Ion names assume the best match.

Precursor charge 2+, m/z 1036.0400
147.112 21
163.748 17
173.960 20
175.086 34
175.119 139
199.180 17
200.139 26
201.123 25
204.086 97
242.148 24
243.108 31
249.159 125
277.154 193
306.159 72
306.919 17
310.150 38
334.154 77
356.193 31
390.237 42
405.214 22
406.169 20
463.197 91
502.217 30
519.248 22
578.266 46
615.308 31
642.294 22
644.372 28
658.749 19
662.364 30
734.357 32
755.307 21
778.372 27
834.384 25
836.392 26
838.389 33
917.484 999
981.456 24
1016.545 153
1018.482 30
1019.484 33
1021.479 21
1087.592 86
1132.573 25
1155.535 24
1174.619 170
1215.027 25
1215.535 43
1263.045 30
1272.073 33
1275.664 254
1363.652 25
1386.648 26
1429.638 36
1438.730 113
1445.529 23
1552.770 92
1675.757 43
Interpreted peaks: 175.119 y1 +R, 662.364 y5, 917.484 y8 +PGT, 1016.545 y9 +V, 1087.592 y10 +A, 1174.619 y11 +S, 1275.664 y12 +T, 1438.730 y13 +Y, 1552.770 y14 +N, 277.154 b2 +LY, 390.237 b3 +I, 615.308 b5-NH3, 778.372 b6-NH3, 249.159 a2, 242.148 int. IQ, 243.108 int. QN, 356.193 int. IQN, 405.214 int. YIQ, 406.169 int. QNY
Match: LYIQNYTSAVPGTC(cam)LTIR at M+1
Estimated confidence: 90%
Close rivals: -
Mods: carbamidomethylation on C14
Theoretical neutral mass: 2069.0616 Da
Explained intensity: 67%
Residues whose order the peaks leave open: L1-Y2, P11-T13, C14-I17

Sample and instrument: Species: Homo sapiens. Recorded for this sample: material: cultured cells; medium: RPMI 1640 with 10% fetal calf serum. Digest: trypsin. Fragmentation by HCD.